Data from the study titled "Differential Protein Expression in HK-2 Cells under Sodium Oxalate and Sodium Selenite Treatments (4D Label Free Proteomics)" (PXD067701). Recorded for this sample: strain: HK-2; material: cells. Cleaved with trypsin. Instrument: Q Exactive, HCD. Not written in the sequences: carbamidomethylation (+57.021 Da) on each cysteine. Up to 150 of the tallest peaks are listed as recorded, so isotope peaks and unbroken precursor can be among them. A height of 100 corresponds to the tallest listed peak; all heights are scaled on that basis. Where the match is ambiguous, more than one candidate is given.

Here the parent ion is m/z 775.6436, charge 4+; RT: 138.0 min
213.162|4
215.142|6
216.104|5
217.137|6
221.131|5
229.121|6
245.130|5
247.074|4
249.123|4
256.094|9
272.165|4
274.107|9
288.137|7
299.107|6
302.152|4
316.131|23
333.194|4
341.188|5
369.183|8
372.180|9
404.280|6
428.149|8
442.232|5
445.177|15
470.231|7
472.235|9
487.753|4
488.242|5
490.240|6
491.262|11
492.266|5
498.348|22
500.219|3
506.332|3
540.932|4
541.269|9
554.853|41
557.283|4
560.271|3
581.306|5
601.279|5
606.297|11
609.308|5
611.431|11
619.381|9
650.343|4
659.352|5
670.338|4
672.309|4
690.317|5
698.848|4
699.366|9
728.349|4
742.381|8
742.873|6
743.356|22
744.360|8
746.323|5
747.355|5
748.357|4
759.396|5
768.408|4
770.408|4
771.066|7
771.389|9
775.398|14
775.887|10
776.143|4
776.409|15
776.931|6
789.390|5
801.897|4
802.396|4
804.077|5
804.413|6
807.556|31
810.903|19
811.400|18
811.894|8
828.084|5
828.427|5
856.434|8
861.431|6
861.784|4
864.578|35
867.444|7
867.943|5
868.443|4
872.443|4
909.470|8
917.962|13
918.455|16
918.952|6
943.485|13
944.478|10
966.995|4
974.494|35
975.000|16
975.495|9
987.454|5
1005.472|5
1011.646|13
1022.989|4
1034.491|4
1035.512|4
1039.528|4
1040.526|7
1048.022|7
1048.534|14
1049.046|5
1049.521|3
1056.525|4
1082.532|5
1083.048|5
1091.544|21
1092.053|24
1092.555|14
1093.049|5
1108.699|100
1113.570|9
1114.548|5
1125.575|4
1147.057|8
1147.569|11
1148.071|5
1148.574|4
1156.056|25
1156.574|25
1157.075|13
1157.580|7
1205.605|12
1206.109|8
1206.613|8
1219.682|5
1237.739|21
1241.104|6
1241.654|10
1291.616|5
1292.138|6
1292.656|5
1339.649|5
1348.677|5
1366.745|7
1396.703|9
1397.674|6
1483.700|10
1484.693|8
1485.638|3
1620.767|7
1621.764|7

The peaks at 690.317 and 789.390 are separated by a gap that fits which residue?
The spacing comes out at 99.073. That corresponds to valine (V), residue mass 99.068.

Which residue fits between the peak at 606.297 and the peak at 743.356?
The distance between the peaks is 137.059, which fits the residue mass of histidine (H), 137.059.

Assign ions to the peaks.
333.194: y_2; 491.262: y_4; 606.297: y_5; 743.356: y_6; 372.180: y_6^2+; 856.434: y_7; 472.235: y_8^2+; 1113.570: y_10; 557.283: y_10^2+; 1339.649: y_12; 670.338: y_12^2+; 1396.703: y_13; 698.848: y_13^2+; 1483.700: y_14; 1620.767: y_15; 810.903: y_15^2+; 540.932: y_15^3+; 867.444: y_16^2+; 917.962: y_17^2+; 974.494: y_18^2+; 1048.022: y_19^2+; 1091.544: y_20^2+; 1156.056: y_21^2+; 771.066: y_21^3+; 1205.605: y_22^2+; 804.077: y_22^3+; 1241.104: y_23^2+; 861.431: y_24^3+; 742.873: y_28^4+; 247.074: b_2; 690.317: b_7; 789.390: b_8; 1005.472: b_10; 1039.528: y_9-17; 801.897: y_15-18^2+; 1082.532: y_20-18^2+; 1083.048: y_20-17^2+; 1147.057: y_21-18^2+; 500.219: b_5-18; 672.309: b_7-18; 987.454: b_10-18; 771.389: p-17^4+; 256.094: int N[Deamidated]GT-18; 274.107: int N[Deamidated]GT; 492.266: y_4 isotope; 744.360: y_6 isotope; 802.396: y_15-18^2+ isotope; 804.413: y_22^3+ isotope; 811.400: y_15^2+ isotope; 867.943: y_16^2+ isotope; 868.443: y_16^2+ 2nd isotope; 975.000: y_18^2+ isotope; 975.495: y_18^2+ 2nd isotope; 1092.053: y_20^2+ isotope; 1092.555: y_20^2+ 2nd isotope; 1093.049: y_20^2+ 3rd isotope; 1147.569: y_21-18^2+ isotope; 1148.071: y_21-18^2+ 2nd isotope; 1148.574: y_21-18^2+ 3rd isotope; 1206.109: y_22^2+ isotope; 1206.613: y_22^2+ 2nd isotope; 1484.693: y_14 isotope; 1621.764: y_15 isotope

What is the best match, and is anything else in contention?
* MN[Deamidated]GTLTAVESFLTIHSGPEGLSIHDGTWK, probability 85%